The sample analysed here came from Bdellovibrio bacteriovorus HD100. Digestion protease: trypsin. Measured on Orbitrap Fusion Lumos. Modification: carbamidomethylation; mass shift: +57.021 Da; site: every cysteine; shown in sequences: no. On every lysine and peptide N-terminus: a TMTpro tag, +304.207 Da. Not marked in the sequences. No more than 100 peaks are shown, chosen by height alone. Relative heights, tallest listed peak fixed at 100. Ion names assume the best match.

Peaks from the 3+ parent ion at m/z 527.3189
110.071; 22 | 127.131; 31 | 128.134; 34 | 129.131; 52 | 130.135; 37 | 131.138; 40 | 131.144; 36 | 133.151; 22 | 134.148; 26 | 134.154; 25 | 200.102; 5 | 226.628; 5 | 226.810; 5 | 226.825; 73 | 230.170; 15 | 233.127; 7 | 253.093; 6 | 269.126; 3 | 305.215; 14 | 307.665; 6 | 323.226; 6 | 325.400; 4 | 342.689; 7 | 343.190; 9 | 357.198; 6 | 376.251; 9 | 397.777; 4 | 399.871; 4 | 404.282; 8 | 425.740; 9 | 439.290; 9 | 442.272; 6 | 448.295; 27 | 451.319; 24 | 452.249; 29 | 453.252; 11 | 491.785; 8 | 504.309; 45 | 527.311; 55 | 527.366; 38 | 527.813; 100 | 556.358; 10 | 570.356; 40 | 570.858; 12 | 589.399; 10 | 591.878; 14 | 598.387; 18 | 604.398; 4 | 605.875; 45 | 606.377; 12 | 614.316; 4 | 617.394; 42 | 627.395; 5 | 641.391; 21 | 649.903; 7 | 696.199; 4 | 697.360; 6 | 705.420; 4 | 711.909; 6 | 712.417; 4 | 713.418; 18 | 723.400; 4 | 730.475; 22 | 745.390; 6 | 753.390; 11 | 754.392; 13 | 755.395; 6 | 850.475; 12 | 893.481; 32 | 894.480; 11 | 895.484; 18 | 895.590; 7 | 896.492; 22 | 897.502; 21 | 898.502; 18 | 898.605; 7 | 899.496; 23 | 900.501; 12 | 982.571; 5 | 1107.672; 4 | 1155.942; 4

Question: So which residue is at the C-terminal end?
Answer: Residue: lysine (K).

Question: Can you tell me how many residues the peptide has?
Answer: Number of residues: 8.

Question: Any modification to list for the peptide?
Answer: None to report.

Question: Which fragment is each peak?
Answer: 110.071 [immonium H], 127.131 [reporter], 128.134 [reporter], 129.131 [reporter], 130.135 [reporter], 131.138 [reporter], 131.144 [reporter], 133.151 [reporter], 134.148 [reporter], 134.154 [reporter], 305.215 [intact tag], 376.251 [b1], 425.740 [y4++], 451.319 [y1], 491.785 [b6++], 504.309 [b2], 589.399 [a3], 598.387 [y2], 617.394 [b3], 713.418 [y3], 730.475 [b4], 850.475 [y4], 982.571 [b6]

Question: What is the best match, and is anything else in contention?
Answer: AQIIHDFK - 99%

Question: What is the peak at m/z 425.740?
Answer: The peak at m/z 425.740 comes from y4++, that is, the last 4 residues (HDFK), charge 2+.

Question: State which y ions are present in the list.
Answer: y1, y2, y3 and y4.